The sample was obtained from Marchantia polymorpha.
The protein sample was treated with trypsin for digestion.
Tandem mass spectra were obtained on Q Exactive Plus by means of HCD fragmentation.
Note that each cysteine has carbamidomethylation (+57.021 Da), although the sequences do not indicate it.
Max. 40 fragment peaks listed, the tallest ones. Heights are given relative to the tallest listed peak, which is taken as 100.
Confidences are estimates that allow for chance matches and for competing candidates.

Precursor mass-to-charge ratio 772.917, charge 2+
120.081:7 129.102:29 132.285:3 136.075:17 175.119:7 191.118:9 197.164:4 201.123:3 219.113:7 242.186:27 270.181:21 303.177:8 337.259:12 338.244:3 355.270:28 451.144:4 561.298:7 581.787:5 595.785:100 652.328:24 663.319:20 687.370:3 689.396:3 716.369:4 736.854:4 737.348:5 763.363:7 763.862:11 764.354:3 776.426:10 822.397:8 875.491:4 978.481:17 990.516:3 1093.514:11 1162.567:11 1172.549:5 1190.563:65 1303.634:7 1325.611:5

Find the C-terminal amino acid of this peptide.
The residue is arginine (R).

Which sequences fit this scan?
LKLPN[+0.9840]GVTTSEQTR
Probability correct: 99%
Runners-up: nothing close

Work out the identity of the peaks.
175.119 -> y1+, 822.397 -> y7+, 978.481 -> y9+, 1093.514 -> y10+, 1190.563 -> y11+, 595.785 -> y11++, 1303.634 -> y12+, 652.328 -> y12++, 716.369 -> y13++, 242.186 -> b2+, 355.270 -> b3+, 1172.549 -> y11-H2O+, 337.259 -> b3-H2O+, 338.244 -> b3-NH3+, 201.123 -> internal-VT